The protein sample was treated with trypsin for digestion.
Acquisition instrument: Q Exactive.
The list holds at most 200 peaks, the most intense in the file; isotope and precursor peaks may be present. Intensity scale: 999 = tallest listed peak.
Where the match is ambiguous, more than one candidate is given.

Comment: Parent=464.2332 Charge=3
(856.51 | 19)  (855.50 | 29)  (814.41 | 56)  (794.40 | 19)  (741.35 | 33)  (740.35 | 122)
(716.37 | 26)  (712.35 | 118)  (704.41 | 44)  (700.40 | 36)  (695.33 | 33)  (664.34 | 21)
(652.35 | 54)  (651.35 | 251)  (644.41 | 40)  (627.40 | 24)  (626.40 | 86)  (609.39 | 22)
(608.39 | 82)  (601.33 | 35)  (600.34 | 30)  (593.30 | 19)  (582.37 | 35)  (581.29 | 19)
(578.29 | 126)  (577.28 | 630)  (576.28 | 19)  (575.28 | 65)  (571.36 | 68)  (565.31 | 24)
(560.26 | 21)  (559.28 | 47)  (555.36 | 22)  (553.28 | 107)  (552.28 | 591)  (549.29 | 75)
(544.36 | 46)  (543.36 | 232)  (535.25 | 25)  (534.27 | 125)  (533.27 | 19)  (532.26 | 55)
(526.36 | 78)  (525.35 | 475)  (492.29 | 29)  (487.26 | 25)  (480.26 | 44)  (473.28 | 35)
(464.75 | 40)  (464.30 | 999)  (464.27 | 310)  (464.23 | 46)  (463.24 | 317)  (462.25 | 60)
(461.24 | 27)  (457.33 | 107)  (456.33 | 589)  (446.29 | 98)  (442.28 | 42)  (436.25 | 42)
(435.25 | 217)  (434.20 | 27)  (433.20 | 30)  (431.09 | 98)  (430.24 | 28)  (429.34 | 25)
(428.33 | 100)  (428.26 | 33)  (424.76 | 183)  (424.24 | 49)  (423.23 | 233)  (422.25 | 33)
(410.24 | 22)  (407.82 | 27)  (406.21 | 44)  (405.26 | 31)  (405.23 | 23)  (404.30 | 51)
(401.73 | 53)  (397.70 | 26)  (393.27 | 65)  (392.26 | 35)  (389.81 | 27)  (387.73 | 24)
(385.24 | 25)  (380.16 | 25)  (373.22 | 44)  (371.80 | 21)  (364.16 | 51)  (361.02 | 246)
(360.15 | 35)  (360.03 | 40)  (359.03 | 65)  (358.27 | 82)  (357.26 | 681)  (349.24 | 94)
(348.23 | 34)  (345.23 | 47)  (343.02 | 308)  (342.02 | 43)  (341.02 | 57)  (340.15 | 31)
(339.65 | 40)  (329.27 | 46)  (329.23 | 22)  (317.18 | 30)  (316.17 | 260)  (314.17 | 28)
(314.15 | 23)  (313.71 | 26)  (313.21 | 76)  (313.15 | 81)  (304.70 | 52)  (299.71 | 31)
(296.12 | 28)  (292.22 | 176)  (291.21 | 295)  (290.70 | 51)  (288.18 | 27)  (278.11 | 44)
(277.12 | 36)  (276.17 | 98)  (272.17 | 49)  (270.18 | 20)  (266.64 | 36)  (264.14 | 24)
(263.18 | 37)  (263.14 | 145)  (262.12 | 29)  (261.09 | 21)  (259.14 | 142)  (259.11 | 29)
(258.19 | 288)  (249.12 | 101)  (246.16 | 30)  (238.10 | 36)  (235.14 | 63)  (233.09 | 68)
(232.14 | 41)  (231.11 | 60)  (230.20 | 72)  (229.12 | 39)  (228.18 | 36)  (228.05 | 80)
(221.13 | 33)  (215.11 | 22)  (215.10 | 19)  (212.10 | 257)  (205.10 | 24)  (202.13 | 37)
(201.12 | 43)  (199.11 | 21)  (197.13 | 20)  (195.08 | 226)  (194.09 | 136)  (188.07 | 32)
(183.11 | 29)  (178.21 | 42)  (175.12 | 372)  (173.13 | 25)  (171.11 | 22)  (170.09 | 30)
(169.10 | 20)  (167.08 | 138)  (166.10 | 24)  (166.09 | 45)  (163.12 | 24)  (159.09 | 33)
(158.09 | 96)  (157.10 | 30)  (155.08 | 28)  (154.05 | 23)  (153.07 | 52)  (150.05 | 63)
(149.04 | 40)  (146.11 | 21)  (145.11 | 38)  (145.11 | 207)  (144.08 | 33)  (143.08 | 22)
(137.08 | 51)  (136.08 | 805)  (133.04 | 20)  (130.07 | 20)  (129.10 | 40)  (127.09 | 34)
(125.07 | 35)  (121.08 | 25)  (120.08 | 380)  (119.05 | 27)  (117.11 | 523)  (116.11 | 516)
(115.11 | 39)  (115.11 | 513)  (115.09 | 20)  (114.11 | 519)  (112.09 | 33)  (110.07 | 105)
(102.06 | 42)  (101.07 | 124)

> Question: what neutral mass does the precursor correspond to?
The m/z less the proton mass (1.00728), all multiplied by 3, is 1389.678 Da.

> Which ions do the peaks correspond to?
imm E at 102.06, imm R-17 at 112.09, reporter ion at 114.11, reporter ion at 115.11, reporter ion at 115.11, reporter ion at 116.11, reporter ion at 117.11, imm F at 120.08, imm F 13C at 121.08, imm Y at 136.08, imm Y 13C at 137.08, intact tag at 145.11, intact tag 13C at 146.11, y1-17 at 158.09, y1 at 175.12, b1 at 202.13, y2-17 at 259.14, y2 at 276.17, a2 at 288.18, b2 at 316.17, b2 13C at 317.18, y3-18 at 405.23, y3-17 at 406.21, y3 at 423.23, y3 13C at 424.24, a3 at 435.25, a3 13C at 436.25, y4-18 at 534.27, y4-17 at 535.25, a4 at 549.29, y4 at 552.28, y4 13C at 553.28, b4-17 at 560.26, b4 at 577.28, b4 13C at 578.29, y5 at 651.35, y5 13C at 652.35, a5 at 712.35, b5 at 740.35, b5 13C at 741.35, y6 at 814.41

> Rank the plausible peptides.
(itraq4)-GNFNYVEFTR, probability 0.99